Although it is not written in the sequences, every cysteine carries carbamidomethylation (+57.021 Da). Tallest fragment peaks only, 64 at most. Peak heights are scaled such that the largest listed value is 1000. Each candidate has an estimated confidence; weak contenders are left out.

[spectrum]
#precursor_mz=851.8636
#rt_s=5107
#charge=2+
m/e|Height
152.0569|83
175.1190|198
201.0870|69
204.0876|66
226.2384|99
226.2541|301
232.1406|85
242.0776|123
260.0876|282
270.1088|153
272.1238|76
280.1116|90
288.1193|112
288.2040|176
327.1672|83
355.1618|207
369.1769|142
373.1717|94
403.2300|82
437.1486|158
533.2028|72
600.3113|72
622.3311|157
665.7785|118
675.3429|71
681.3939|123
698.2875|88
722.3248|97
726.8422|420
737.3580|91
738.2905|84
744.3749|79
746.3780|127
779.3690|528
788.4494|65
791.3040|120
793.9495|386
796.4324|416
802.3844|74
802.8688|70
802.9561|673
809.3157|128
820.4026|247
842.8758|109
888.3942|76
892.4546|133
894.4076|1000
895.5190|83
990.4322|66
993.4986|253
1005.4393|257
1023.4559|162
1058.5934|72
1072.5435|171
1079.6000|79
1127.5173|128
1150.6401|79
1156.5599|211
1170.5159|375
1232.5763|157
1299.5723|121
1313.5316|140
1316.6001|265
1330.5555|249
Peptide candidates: {"DGSICFEPVNT(ph)DIR": "secure, 99%"}
Modified residues: phosphorylation on T11
Elemental formula: C68H108N19O28PS
Theoretical neutral mass: 1701.7070 Da
Precursor error: +3.3 ppm
Explained intensity: 45%
Precursor neutral mass: 1701.713 Da
Peaks accounted for:
| m/z | ion |
|---|---|
| 175.1190 | y1 |
| 242.0776 | b3-H2O |
| 260.0876 | b3 |
| 288.2040 | y2 |
| 355.1618 | b4-H2O |
| 373.1717 | b4 |
| 403.2300 | y3 |
| 437.1486 | internal CFE |
| 533.2028 | b5 |
| 600.3113 | y5-H3PO4 |
| 665.7785 | y10^2 |
| 698.2875 | y5 |
| 722.3248 | y11^2 |
| 791.3040 | b7-H2O |
| 796.4324 | y7-H3PO4 |
| 802.8688 | parent-H3PO4^2 |
| 809.3157 | b7 |
| 894.4076 | y7 |
| 1005.4393 | b9 |
| 1023.4559 | y8 |
| 1072.5435 | y9-H3PO4 |
| 1170.5159 | y9 |
| 1232.5763 | y10-H3PO4 |
| 1313.5316 | y10-NH3 |
| 1330.5555 | y10 |

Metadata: The specimen is from Arabidopsis thaliana. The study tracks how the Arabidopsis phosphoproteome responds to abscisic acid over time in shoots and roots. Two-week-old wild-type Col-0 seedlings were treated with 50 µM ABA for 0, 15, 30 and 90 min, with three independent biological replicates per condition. Sample conditions: strain: Col-0; genotype: wild type; material: root; treatment: abscisic acid (ABA); dose: 50 µM; time: 0 min; extract: phosphopeptide enrichment (HAMMOC). The protease used was trypsin. Mass spectrometer: Q Exactive. Fragmentation method: HCD.